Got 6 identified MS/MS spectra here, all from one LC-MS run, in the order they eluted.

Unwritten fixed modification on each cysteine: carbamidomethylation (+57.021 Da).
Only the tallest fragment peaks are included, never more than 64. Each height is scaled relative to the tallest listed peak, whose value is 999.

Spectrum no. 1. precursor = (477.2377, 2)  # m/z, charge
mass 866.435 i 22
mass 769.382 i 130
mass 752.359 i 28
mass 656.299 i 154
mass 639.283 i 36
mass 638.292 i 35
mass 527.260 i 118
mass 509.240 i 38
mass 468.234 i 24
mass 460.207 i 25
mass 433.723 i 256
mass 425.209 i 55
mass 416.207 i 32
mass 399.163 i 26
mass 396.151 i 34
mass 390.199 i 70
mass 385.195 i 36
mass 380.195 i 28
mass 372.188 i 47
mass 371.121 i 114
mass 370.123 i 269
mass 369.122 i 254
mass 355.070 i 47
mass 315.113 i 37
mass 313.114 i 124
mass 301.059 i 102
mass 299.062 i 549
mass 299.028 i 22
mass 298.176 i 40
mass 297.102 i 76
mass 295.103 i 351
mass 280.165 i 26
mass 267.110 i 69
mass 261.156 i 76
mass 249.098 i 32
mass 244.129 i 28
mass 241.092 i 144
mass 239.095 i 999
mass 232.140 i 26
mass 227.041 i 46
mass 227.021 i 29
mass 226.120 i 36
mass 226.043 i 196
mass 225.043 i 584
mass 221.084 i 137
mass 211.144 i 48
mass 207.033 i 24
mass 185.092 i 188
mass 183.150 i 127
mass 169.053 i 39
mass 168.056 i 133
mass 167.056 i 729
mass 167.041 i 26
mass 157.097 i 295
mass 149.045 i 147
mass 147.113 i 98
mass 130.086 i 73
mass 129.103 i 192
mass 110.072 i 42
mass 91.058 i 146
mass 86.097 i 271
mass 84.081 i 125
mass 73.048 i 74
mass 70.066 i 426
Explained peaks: Imm-P at 70.066 | a2 at 157.097 | Imm-L/I at 86.097 | y7++ at 433.723 | y1-H2O at 129.103 | b2 at 185.092 | y5 at 656.299 | y6 at 769.382 | Imm-K-NH3 at 84.081 | y4 at 527.260 | y1 at 147.113 | y2 at 261.156 | y1-NH3 at 130.086 | y3 at 390.199 | y7-NH3++ at 425.209 | y3-H2O at 372.188 | Imm-H at 110.072 | b3 at 298.176 | y6++ at 385.195 | y5-H2O at 638.292 | int(EHE) at 396.151 | y6-NH3 at 752.359 | y2-NH3 at 244.129 | int(IEH) at 380.195 | b3-H2O at 280.165 | precursor-H2O++ at 468.234 | y7 at 866.435
Suggested sequence: SPIEHENK
Match confidence: very high
Elemental formula: C40H64N12O15

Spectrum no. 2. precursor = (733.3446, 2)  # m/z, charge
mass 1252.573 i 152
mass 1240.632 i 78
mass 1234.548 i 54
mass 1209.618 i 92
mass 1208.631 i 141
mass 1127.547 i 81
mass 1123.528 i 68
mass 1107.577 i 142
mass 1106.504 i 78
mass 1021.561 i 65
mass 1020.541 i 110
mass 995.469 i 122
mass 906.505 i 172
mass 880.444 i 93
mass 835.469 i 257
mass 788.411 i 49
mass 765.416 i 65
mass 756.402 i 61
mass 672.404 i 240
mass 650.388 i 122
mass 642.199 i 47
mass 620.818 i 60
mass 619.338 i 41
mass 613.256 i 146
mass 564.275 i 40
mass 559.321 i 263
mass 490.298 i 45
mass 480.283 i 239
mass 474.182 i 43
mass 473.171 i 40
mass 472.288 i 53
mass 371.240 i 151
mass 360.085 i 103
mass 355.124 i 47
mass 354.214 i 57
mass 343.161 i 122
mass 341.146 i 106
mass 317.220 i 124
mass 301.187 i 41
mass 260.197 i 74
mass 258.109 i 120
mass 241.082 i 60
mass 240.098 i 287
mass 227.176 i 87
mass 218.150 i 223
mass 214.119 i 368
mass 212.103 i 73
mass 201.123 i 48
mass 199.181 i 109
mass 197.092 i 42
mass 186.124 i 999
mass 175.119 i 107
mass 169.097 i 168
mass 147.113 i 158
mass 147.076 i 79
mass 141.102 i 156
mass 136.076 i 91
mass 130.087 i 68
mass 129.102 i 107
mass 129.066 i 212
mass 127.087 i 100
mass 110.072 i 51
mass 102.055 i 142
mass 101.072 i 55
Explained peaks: a2 at 186.124 | b2 at 214.119 | y4 at 480.283 | y2 at 218.150 | y1 at 147.113 | y11 at 1252.573 | Imm-E at 102.055 | y3 at 317.220 | y6 at 650.388 | b3 at 343.161 | y9 at 995.469 | y1-H2O at 129.102 | y8 at 880.444 | Imm-Y at 136.076 | y10-NH3 at 1106.504 | y10 at 1123.528 | y1-NH3 at 130.087 | y7 at 765.416 | Imm-Q at 101.072 | y2-NH3 at 201.123 | b2-NH3 at 197.092
Suggested sequence: NVEQDDDGIYVAK
Match confidence: very high
Elemental formula: C62H96N16O25
Looks chimeric with: EQTSNAYISTPVR, 2+, precursor 733.37. Ions: y1 at 175.119 | b2 at 258.109 | y3 at 371.240 | y4 at 472.288 | y5 at 559.321 | y6 at 672.404 | y7 at 835.469 | y8 at 906.505 | y10 at 1107.577 | y11 at 1208.631

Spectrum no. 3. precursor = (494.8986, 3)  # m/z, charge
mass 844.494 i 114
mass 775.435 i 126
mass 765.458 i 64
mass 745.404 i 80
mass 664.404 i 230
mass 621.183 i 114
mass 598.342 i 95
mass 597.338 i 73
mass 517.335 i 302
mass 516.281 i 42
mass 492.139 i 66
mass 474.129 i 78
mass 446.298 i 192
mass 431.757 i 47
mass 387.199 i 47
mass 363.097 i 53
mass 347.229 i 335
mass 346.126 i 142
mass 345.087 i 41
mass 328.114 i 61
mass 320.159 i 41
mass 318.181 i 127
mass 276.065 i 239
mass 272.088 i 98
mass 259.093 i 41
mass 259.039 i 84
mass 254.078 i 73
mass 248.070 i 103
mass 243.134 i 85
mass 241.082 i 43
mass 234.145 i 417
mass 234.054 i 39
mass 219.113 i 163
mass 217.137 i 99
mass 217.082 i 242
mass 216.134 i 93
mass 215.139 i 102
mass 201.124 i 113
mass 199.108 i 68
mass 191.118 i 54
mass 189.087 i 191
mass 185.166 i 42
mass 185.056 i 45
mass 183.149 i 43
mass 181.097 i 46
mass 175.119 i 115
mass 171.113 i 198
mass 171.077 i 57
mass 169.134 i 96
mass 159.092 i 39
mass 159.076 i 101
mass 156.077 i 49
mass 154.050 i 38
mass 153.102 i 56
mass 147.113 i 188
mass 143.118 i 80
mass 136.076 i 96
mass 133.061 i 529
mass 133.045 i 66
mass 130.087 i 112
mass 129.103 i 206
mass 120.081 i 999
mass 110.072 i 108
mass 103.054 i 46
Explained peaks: Imm-F at 120.081 | y2 at 234.145 | y3 at 347.229 | y5 at 517.335 | int(SE) at 217.082 | b2 at 276.065 | y6 at 664.404 | y1-H2O at 129.103 | int(AV) at 171.113 | y4 at 446.298 | int(SE-CO) at 189.087 | y1 at 147.113 | int(FA) at 219.113 | int(SEE) at 346.126 | int(FAV) at 318.181 | b5 at 621.183 | y8-H2O at 844.494 | int(LS) at 201.124 | y1-NH3 at 130.087 | a2 at 248.070 | y4-NH3++ at 215.139 | y2-H2O at 216.134 | int(AV-CO) at 143.118 | b4-H2O at 474.129 | int(PT) at 199.108 | b4 at 492.139 | y7 at 765.458 | int(SEE-H2O) at 328.114 | int(FA-CO) at 191.118 | b3 at 363.097 | y8++ at 431.757 | int(PT-H2O) at 181.097 | int(EE-H2O) at 241.082 | int(PTFAV) at 516.281 | int(TFA) at 320.159 | int(EE) at 259.093 | b3-H2O at 345.087
Suggested sequence: DCSEEPTFAVLSK
Match confidence: very high
Elemental formula: C63H99N15O24S

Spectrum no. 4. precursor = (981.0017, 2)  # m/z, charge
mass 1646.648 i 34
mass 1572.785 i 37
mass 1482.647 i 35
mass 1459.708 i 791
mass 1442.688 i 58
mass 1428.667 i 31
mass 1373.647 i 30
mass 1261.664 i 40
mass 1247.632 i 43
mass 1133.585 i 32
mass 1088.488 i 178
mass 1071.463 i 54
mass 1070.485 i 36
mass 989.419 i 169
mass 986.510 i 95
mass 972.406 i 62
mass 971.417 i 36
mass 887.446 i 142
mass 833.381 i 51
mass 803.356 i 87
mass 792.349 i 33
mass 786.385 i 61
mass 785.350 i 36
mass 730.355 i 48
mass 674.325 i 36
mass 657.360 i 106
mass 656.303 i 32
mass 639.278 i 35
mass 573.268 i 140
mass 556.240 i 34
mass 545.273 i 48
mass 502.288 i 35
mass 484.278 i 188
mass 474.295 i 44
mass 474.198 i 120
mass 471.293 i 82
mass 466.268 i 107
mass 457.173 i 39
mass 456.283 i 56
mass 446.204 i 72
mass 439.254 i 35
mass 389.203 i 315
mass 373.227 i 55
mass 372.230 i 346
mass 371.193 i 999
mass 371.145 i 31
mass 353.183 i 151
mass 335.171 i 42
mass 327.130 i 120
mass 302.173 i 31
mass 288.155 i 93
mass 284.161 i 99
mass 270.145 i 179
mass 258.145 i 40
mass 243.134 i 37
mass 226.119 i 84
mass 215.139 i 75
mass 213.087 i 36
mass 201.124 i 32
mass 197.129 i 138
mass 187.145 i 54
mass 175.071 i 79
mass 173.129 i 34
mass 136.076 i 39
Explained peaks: b4-H2O at 371.193 | y13 at 1459.708 | y3 at 372.230 | b4 at 389.203 | b5-H2O at 484.278 | b3-H2O at 270.145 | y8 at 887.446 | int(PDNFV) at 573.268 | int(VP) at 197.129 | int(PDNF) at 474.198 | int(PDN) at 327.130 | y6 at 657.360 | int(SLT-H2O) at 284.161 | y9 at 986.510 | b3 at 288.155 | int(PQ) at 226.119 | y4 at 471.293 | b2 at 175.071 | int(LT) at 215.139 | y13-NH3 at 1442.688 | int(LT-CO) at 187.145 | y13++ at 730.355 | a5 at 474.295 | y11 at 1247.632 | y2-NH3 at 258.145 | y14 at 1572.785 | int(PD) at 213.087 | b5 at 502.288 | int(SL-CO) at 173.129 | y10 at 1133.585 | int(SL) at 201.124 | int(SLT) at 302.173
Suggested sequence: SSLTIPDNFVTEGEVPQK
Match confidence: very high
Elemental formula: C86H137N21O31

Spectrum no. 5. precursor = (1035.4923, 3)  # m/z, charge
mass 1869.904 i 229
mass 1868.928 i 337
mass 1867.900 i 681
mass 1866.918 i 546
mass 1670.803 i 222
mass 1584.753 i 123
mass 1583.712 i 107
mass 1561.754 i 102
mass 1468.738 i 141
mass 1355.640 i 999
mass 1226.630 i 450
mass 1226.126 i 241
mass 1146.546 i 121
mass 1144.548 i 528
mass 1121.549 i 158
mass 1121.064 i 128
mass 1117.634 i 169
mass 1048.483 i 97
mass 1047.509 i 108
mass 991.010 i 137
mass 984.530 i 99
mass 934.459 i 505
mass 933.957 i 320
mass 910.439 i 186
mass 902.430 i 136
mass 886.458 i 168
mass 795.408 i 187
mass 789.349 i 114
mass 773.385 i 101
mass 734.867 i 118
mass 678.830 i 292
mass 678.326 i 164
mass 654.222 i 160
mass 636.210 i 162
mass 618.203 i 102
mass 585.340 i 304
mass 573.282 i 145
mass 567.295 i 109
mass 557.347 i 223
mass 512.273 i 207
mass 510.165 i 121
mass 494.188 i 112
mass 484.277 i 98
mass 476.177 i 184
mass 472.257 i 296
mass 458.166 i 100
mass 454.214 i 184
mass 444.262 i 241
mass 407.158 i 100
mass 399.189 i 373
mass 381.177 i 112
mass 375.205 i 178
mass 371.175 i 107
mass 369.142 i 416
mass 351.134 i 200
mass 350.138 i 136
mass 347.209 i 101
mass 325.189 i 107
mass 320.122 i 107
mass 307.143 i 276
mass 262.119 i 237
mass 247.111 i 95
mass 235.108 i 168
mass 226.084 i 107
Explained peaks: y11 at 1355.640 | y16 at 1866.918 | y9 at 1144.548 | y16++ 13C at 934.459 | y22++ 13C at 1226.630 | int(PVSD) at 399.189 | y16++ at 933.957 | int(PIGGFL) at 585.340 | int(PIGGF) at 472.257 | y2 at 307.143 | y22++ at 1226.126 | int(GGF) at 262.119 | y14 at 1670.803 | int(PVSDI) at 512.273 | y6 at 795.408 | y7 at 910.439 | y3 at 454.214 | b5-H2O at 476.177 | int(IGGF) at 375.205 | b2 at 235.108 | y11++ at 678.326 | b6-H2O at 636.210 | b6 at 654.222 | y12 at 1468.738 | b3 at 350.138 | y20++ at 1121.064 | y12++ at 734.867 | b5 at 494.188 | y4 at 567.295 | y8 at 1047.509 | int(FDG) at 320.122 | int(IPN) at 325.189 | int(CPI) at 371.175 | b4 at 407.158
Suggested sequence: SFDGSCPIGGFLPVSDIPNPHDVELFCK
Match confidence: very high
Elemental formula: C139H206N34O43S2

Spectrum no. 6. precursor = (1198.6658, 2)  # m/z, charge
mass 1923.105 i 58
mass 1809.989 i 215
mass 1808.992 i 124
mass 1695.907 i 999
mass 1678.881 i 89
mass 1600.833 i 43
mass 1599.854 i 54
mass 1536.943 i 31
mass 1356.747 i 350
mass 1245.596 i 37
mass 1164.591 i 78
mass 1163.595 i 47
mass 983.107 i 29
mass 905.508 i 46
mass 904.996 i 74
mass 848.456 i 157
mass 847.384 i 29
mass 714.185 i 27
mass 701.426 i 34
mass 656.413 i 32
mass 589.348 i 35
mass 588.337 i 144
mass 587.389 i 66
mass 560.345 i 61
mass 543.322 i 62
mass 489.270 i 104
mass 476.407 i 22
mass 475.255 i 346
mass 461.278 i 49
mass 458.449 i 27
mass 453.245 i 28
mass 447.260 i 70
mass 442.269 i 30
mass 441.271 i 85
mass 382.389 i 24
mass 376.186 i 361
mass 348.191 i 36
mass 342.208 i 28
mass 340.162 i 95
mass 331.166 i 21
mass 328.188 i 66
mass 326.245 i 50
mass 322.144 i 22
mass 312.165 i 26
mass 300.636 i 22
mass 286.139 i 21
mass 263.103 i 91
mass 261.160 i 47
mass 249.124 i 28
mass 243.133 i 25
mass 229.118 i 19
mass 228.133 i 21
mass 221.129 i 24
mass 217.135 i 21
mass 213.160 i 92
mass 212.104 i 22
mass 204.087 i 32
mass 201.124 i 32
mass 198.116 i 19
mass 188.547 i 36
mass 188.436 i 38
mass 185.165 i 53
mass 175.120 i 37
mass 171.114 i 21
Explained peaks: y17 at 1695.907 | b3 at 376.186 | y13 at 1356.747 | b4 at 475.255 | y18 13C at 1809.989 | y17++ at 848.456 | b5 at 588.337 | y18 at 1808.992 | int(PGGQ) at 340.162 | int(IV) at 213.160 | b2 at 263.103 | y17-NH3 at 1678.881 | int(DIVI) at 441.271 | y18++ at 904.996 | a4 at 447.260 | y5 at 587.389 | int(DIV) at 328.188 | a5 at 560.345 | int(IV-CO) at 185.165 | int(IVI) at 326.245 | y1 at 175.120 | a3 at 348.191 | b6 at 701.426 | int(SL) at 201.124 | int(PGG) at 212.104 | int(DI) at 229.118
Suggested sequence: FDIVILPGGQPGSNTLAESLLVR
Match confidence: high
Elemental formula: C108H178N28O33

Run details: Protease used: trypsin. Tandem mass spectra were obtained by HCD.